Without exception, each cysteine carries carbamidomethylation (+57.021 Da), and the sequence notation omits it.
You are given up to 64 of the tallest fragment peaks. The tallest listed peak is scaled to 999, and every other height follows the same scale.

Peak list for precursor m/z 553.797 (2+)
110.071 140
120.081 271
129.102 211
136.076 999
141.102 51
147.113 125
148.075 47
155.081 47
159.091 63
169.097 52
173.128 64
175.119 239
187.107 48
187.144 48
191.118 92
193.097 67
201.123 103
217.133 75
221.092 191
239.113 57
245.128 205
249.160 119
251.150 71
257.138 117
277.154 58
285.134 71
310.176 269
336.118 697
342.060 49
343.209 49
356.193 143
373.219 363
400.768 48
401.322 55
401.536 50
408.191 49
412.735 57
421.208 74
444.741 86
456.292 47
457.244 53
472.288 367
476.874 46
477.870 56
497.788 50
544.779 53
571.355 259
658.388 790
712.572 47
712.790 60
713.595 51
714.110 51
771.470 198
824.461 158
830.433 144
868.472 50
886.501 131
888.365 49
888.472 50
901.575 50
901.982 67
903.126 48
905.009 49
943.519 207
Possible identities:
#1 YGDLSVVPTR (0.99)
Explained intensity: 56%; Source protein: Pyruvate carboxylase (A0A0F7SPN6); Location: 1046-1055; Taxon: Phaffia rhodozyma; Precursor neutral mass: 1105.579 Da; Order not fixed by the main ion series: P8-T9
Interpreted peaks: Y immonium = 136.076, internal SV-18 = 169.097, internal LS-28 = 173.128, y1 = 175.119, internal SV = 187.107, a2 = 193.097, internal LS = 201.123, b2 = 221.092, b3 = 336.118, y3-17 = 356.193, y3 = 373.219, y4 = 472.288, y5 = 571.355, y6 = 658.388, y7 = 771.470, y8 = 886.501, y9 = 943.519

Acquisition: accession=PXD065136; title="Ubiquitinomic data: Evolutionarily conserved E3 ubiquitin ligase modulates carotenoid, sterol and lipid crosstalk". The sample originates from Phaffia rhodozyma. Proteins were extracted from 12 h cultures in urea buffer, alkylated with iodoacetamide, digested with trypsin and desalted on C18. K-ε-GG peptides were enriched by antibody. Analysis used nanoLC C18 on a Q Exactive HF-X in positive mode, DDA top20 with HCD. Sample details: strain: CBS 6938; material: cells; time: 12 h culture; extract: K-ε-GG ubiquitin remnant peptide enrichment. The peptides result from digestion with trypsin. The instrument in this experiment was Q Exactive HF-X; ions were fragmented by HCD.